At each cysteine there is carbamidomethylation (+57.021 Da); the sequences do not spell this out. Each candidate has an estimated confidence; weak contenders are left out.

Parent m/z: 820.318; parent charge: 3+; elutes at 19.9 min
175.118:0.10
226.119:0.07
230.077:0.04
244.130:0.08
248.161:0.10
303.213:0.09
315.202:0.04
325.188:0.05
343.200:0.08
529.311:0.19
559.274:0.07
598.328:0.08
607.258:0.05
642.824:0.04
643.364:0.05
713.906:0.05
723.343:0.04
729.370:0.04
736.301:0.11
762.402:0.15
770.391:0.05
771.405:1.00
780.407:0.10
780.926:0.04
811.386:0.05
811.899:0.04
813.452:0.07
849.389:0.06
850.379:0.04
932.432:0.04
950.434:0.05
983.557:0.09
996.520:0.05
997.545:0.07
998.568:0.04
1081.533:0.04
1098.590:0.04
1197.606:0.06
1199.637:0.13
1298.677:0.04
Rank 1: NDGVKES[+79.9663]SES[+79.9663]TNTTIEDEDTK - 0.15 or NDGVKESS[+79.9663]ES[+79.9663]TNTTIEDEDTK - 0.15 or NDGVKES[+79.9663]S[+79.9663]ESTNTTIEDEDTK - 0.10 or NDGVKES[+79.9663]SEST[+79.9663]NTTIEDEDTK - 0.10 or anything else - 0.50
Localization is not certain.
Annotated peaks, taking the likeliest candidate:
b2: 230.077
y2: 248.161
y5: 607.258
y6: 736.301
y7: 849.389
y8: 950.434

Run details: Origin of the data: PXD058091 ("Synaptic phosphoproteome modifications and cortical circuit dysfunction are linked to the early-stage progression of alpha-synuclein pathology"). Species of origin: Mus musculus. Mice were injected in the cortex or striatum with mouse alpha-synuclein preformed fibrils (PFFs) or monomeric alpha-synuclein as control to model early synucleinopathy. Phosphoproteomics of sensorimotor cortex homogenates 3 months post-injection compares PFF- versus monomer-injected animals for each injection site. Proteins were cut into peptides with trypsin. The fragmentation method was HCD, and the measurements were made on Orbitrap Fusion Lumos.